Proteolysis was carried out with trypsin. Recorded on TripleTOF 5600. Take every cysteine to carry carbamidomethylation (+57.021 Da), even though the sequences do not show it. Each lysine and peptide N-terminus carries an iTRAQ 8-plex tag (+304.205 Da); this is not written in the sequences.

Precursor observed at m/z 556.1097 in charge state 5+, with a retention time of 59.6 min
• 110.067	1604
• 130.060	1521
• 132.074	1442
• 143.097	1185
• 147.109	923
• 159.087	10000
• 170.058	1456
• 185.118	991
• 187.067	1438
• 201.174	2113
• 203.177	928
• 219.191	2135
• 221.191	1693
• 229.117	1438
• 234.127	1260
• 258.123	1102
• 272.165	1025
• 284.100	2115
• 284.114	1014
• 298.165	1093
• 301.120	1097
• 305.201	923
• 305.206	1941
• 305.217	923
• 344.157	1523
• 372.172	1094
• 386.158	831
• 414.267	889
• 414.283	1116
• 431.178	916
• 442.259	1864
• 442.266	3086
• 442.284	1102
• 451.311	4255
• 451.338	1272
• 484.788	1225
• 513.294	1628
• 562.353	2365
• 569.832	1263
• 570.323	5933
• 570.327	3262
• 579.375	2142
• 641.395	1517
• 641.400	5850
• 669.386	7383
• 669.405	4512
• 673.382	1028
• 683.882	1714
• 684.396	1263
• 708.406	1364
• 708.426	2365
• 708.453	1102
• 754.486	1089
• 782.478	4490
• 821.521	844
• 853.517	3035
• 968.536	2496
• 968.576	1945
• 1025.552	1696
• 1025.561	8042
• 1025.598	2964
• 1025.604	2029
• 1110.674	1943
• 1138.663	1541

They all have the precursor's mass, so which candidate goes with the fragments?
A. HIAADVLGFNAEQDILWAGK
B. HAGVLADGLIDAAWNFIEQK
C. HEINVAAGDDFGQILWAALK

Answer: B, HAGVLADGLIDAAWNFIEQK. Matched b and y fragment ions: 3 for A, 16 for B and 4 for C.

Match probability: 99%
Annotation:
m/z 451.311: y1
m/z 579.375: y2
m/z 708.426: y3
m/z 968.576: y5
m/z 484.788: y5^2
m/z 442.266: b1
m/z 570.327: b3
m/z 669.405: b4
m/z 782.478: b5
m/z 853.517: b6
m/z 968.536: b7
m/z 1025.561: b8
m/z 513.294: b8^2
m/z 1138.663: b9
m/z 569.832: b9^2
m/z 683.882: b11^2
m/z 562.353: y2-17
m/z 414.283: a1
m/z 641.400: a4
m/z 754.486: a5